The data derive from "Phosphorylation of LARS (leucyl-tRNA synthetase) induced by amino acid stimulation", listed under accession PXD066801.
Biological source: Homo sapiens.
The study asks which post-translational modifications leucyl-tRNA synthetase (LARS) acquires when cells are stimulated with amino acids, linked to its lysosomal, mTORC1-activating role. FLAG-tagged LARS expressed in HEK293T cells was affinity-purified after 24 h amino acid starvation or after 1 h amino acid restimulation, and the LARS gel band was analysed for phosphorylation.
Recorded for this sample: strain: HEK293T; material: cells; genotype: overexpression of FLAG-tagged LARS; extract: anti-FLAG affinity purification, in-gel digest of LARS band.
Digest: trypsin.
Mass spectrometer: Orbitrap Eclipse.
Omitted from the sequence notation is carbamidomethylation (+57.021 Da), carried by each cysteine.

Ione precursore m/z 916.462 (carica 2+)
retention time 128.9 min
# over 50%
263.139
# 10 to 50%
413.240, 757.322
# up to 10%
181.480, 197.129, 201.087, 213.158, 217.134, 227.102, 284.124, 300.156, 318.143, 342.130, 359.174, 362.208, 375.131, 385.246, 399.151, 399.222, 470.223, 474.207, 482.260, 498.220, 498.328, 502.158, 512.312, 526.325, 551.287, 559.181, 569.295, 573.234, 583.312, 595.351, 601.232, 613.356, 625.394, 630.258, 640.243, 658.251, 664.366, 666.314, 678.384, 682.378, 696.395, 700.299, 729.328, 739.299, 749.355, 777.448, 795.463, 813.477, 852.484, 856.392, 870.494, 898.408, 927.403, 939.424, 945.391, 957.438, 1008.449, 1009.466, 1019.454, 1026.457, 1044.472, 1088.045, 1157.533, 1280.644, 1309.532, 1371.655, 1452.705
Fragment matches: y2 = 263.139, y3 = 362.208, y9 = 1019.454, b2 = 201.087, b3 = 300.156, b4 = 413.240, b5 = 526.325, b6 = 613.356, b8 = 813.477, b9 = 870.494, b13 = 1371.655, b6-H2O = 595.351, b7-H2O = 696.395, b8-H2O = 795.463, b9-H2O = 852.484, b14-H2O = 1452.705, a4 = 385.246, a5 = 498.328, VP internal = 197.129, VL internal = 213.158, PE internal = 227.102, GPE internal = 284.124, PED internal = 342.130, CVV internal = 359.174, DCV internal = 375.131, GPED internal = 399.151, PEDC internal = 502.158, PEDCV internal = 601.232, PEDCVV internal = 700.299
Assignment: AEVLISTVGPEDCVVPF
Match confidence: 0.99
Next best: none found
Chemical formula: C82H130N18O27S | Share of listed intensity explained: 65% | Bond coverage: 10 of 16 | From protein: Methionine--tRNA ligase, cytoplasmic (MARS1, P56192) | Location: 26-42 | Protein's organism: Homo sapiens | Neutral mass: 1830.909 Da | Order not fixed by the main ion series: A1-E2, T7-V8, P10-C13, P16-F17